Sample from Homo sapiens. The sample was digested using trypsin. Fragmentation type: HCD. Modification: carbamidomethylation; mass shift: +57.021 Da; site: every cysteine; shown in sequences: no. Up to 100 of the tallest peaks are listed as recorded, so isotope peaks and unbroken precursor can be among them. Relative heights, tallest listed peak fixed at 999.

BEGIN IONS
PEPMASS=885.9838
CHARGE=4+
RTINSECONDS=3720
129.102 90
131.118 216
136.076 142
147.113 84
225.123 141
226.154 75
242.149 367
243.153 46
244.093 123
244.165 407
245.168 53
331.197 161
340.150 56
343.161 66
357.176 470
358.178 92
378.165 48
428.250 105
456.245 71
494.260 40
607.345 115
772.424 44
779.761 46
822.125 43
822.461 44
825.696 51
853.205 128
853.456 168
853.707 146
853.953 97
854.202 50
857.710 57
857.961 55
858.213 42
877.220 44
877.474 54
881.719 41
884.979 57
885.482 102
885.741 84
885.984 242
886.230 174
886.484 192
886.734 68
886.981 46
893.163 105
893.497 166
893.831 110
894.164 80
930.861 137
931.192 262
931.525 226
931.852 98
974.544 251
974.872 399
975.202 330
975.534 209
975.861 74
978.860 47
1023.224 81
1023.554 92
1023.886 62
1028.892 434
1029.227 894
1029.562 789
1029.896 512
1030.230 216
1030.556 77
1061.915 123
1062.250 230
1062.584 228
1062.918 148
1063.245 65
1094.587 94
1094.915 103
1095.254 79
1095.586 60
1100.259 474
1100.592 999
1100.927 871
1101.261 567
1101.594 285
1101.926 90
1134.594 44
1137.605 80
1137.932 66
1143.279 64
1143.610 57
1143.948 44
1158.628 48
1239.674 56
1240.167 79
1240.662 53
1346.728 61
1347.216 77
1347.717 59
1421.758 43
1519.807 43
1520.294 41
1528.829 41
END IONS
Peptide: LQDVYMLNVKGLARGVFQRVTGSAITDLYSPK selected as M+1 [good]
Modified residues: none
Theoretical neutral mass: 3538.8970 Da
Matched intensity: 71%
Backbone bonds with an ion: 12 of 31
Source protein: Prolyl 4-hydroxylase subunit alpha-3 (P4HA3, Q7Z4N8)
Neutral mass: 3539.906 Da (M+1 peak)
Residues whose order the peaks leave open: L1-Q2, N8-V9, K10-D27
Annotated peaks: 1100.592 (y30+++ isotope), 1029.227 (y28+++ isotope), 1100.927 (y30+++ 2nd isotope), 1029.562 (y28+++ 2nd isotope), 1101.261 (y30+++ 3rd isotope), 1029.896 (y28+++ 3rd isotope), 1100.259 (y30+++), 357.176 (b3), 1028.892 (y28+++), 244.165 (y2), 974.872 (y27+++ isotope), 242.149 (b2), 975.202 (y27+++ 2nd isotope), 931.192 (y26+++ isotope), 974.544 (y27+++), 1062.250 (y29+++ isotope), 1062.584 (y29+++ 2nd isotope), 931.525 (y26+++ 2nd isotope), 975.534 (y27+++ 3rd isotope), 893.497 (y25+++ isotope), 331.197 (y3), 1062.918 (y29+++ 3rd isotope), 136.076 (imm(Y)), 225.123 (b2-NH3), 930.861 (y26+++), 244.093 (int. QD), 1061.915 (y29+++), 607.345 (y5), 893.831 (y25+++ 2nd isotope), 893.163 (y25+++), 428.250 (a4), 931.852 (y26+++ 3rd isotope), 358.178 (b3 isotope), 129.102 (y1-H2O), 147.113 (y1), 894.164 (y25+++ 3rd isotope), 226.154 (y2-H2O), 456.245 (b4), 343.161 (int. QDV), 340.150 (b3-NH3), 245.168 (y2 isotope), 378.165 (int. DVY), 243.153 (b2 isotope), 822.461 (y23+++ isotope), 822.125 (y23+++), 494.260 (y4)